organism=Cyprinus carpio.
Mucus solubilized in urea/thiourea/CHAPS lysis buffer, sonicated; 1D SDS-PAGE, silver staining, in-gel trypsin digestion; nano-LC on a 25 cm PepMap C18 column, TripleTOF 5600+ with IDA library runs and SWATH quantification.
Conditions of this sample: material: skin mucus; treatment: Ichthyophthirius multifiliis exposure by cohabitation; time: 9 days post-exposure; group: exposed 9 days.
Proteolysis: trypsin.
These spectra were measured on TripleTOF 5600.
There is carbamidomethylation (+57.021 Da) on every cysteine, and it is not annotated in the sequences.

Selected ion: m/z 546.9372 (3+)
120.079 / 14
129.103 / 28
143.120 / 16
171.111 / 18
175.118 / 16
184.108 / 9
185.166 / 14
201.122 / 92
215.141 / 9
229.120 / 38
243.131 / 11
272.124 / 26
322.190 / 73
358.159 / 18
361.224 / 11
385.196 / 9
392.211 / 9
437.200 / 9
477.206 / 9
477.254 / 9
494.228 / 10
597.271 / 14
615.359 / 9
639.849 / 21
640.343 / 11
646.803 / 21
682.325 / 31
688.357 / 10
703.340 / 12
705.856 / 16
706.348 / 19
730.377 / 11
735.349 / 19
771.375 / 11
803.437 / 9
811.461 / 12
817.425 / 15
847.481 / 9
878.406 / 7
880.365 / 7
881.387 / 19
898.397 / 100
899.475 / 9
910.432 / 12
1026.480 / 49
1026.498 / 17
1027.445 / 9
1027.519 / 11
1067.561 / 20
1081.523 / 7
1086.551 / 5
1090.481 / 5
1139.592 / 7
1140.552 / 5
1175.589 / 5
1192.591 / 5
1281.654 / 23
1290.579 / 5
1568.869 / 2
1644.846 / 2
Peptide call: DLEAAIKSETSGDFR
Confidence: confident, 99%
Molecular formula: C69H111N19O27
Monoisotopic mass: 1637.7897 Da
Intensity explained: 54%
Protein: Annexin (LOC109083873, A0A8C2IZC4)
Location: 168-182
Protein's organism: Cyprinus carpio
Observed mass: 1637.790 Da
Assigned peaks: 120.08 (Imm-F) | 175.12 (y1) | 201.12 (a2) | 229.12 (b2) | 272.12 (internal EAA) | 322.19 (y2) | 358.16 (b3) | 477.21 (y4-NH3) | 494.23 (y4) | 682.33 (y6) | 705.86 (y13^2) | 880.37 (y8-H2O) | 881.39 (y8-NH3) | 898.40 (y8) | 1026.48 (y9) | 1139.59 (y10) | 1192.59 (y11-H2O) | 1281.65 (y12)